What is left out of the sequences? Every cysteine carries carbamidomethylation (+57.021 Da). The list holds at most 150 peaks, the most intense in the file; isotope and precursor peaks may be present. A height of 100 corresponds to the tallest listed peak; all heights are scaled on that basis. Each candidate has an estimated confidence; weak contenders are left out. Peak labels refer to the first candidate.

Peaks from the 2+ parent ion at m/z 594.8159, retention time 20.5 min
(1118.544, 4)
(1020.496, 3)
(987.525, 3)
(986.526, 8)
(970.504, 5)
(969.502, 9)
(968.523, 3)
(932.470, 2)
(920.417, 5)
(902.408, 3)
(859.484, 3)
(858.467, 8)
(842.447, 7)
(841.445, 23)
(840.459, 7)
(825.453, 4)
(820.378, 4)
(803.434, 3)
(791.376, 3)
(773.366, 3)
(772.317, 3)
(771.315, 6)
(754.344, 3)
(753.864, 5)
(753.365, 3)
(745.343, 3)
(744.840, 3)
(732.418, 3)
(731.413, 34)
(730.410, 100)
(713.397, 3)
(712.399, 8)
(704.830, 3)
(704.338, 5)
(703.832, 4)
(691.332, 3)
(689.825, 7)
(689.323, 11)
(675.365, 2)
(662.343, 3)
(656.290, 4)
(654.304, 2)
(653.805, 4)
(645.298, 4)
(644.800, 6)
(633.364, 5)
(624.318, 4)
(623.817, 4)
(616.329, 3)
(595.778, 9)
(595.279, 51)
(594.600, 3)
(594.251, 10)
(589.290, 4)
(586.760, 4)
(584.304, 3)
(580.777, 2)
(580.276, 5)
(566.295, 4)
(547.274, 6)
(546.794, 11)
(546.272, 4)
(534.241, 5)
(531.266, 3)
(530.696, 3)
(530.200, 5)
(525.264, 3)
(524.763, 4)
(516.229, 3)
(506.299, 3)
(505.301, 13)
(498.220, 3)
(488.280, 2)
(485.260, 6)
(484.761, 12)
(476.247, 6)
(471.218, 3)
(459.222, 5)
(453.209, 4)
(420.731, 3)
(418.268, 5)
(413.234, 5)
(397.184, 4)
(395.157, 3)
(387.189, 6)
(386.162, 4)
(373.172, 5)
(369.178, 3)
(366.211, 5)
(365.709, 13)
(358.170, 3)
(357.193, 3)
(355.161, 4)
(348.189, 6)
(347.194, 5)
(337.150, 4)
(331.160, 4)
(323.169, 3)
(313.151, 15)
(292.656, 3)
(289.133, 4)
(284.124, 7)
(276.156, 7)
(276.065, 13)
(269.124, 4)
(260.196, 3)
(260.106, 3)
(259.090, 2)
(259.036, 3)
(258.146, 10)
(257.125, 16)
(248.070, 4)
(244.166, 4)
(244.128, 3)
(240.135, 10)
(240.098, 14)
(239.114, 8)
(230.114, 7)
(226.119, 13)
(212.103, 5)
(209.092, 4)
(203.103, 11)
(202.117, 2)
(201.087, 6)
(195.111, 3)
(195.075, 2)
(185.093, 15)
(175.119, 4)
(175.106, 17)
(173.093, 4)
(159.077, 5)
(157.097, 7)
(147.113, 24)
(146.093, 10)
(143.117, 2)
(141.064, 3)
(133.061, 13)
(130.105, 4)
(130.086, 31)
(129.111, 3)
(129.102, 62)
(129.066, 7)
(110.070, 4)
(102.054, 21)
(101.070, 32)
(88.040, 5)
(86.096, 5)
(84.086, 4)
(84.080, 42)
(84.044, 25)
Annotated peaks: 147.113: y1 +K, 260.196: y2 +L, 418.268: y4 +GT, 505.301: y5 +S, 633.364: y6 +Q, 730.410: y7 +P, 365.709: y7^2+, 858.467: y8 +Q, 986.526: y9 +Q, 203.103: b2 +TT, 331.160: b3 +Q, 459.222: b4 +Q, 129.102: y1-H2O, 130.086: y1-NH3, 616.329: y6-NH3, 712.399: y7-H2O, 357.193: y7-NH3^2+, 840.459: y8-H2O, 841.445: y8-NH3, 420.731: y8-H2O^2+, 968.523: y9-H2O, 969.502: y9-NH3, 484.761: y9-H2O^2+, 185.093: b2-H2O, 313.151: b3-H2O, 754.344: b7-NH3, 175.106: a2, 358.170: internal TQQ, 471.218: internal PQSGT, 584.304: internal PQSGTL, 84.044: immonium Q-NH3, 84.080: immonium K-NH3, 86.096: immonium L/I, 101.070: immonium Q, 130.105: y1-H2O iso1, 366.211: y7^2+ iso1, 485.260: y9-H2O^2+ iso1, 713.397: y7-H2O iso1, 731.413: y7 iso1, 732.418: y7 iso2, 842.447: y8-NH3 iso1, 970.504: y9-NH3 iso1, 987.525: y9 iso1
Call: TTQQPQSGTLK (prob. 0.99)
PTMs: none
Molecular formula: C49H85N15O19
Precursor error: +2.2 ppm
Explained intensity: 50%
Bonds covered: 8 of 10
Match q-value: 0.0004
From protein: Synapsin-2 (Syn2, Q64332)
Residues: 432-442
Taxon: Mus musculus
Cleavage: one end was not made by the enzyme
Order taken from the database: G8-T9

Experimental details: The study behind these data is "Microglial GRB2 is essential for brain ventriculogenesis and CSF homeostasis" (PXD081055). The sample under study is from Mus musculus. Sample conditions: material: whole brain; genotype: microglia-specific Grb2 knockout (Cx3cr1-Cre Grb2 fl/fl); health: hydrocephalus. For digestion, trypsin was used. Tandem mass spectra were obtained on Q Exactive Plus by means of HCD fragmentation.